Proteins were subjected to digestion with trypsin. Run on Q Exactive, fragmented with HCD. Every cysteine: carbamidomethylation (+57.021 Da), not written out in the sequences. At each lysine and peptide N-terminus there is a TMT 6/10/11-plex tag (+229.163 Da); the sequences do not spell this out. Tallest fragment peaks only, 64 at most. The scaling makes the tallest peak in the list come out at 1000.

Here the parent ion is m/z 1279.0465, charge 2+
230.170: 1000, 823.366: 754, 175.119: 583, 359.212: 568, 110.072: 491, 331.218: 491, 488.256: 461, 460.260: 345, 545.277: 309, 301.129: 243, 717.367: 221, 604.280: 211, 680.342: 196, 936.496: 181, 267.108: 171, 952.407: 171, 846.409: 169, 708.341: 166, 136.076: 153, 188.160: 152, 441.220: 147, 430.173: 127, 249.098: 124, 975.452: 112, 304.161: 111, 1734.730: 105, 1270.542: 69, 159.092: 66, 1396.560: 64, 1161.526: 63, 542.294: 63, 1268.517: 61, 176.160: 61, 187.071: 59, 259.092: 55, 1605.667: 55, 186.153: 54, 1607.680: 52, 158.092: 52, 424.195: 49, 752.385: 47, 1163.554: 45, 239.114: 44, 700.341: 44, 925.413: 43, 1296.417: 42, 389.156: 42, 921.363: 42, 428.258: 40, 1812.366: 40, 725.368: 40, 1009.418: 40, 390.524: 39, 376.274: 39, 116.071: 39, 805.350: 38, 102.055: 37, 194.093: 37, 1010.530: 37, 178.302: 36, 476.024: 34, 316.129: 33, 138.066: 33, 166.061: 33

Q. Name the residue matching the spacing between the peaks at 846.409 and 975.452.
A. They sit 129.043 apart, and that matches glutamate (E) (residue mass 129.043).

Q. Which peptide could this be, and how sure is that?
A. EEGYDEGEEEWEEIYHER
Estimated confidence: firm, 99%

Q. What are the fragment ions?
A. y1 175.119, y2 304.161, y3 441.220, y4 604.280, y5 717.367, y6 846.409, y7 975.452, y8 1161.526, y12 1605.667, y13 1734.730, b1 359.212, b2 488.256, b3 545.277, b4 708.341, b5 823.366, b6 952.407, b10 1396.560, y1-NH3 158.092, y3-NH3 424.195, y5-NH3 700.341, b5-H2O 805.350, a1 331.218, a2 460.260, a4 680.342, precursor-NH3^2 1270.542, int(EG) 187.071, int(HE-CO) 239.114, int(HE-H2O) 249.098, int(EE) 259.092, int(HE) 267.108, int(YH) 301.129, int(EW) 316.129, int(YHE) 430.173, imm E 102.055, imm H 110.072, imm Y 136.076, imm W 159.092, whole tag 230.170

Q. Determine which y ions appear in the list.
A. y1, y2, y3, y4, y5, y6, y7, y8, y12 and y13.

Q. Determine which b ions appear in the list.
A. b1, b2, b3, b4, b5, b6 and b10.

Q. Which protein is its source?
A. Titin (Ttn, A2ASS6), residues 10017 to 10034.